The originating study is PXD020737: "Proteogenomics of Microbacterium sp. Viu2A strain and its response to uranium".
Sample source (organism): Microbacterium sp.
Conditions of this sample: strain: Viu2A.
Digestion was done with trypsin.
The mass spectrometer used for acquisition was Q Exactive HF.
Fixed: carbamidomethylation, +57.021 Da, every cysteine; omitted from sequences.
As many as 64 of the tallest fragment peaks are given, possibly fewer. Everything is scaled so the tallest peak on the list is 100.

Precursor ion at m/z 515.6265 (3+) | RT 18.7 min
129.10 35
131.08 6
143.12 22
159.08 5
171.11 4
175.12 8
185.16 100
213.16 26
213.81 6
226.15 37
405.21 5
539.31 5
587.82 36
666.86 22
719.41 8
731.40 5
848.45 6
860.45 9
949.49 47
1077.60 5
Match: LVSAPKTESVKTER 0.99
Modifications: none
Formula: C66H117N19O23
Precursor error: +0.5 ppm
Share of listed intensity explained: 78%
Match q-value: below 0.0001
Measured neutral mass: 1543.858 Da
Order taken from the database: L1-V2, S3-A4, S9-K11, T12-E13
Fragment matches:
175.12: y1
405.21: y3
719.41: y6
848.45: y7
949.49: y8
1077.60: y9
587.82: y10²⁺
666.86: y12²⁺
213.16: b2
185.16: a2
131.08: internal SA-CO
159.08: internal SA
226.15: internal PK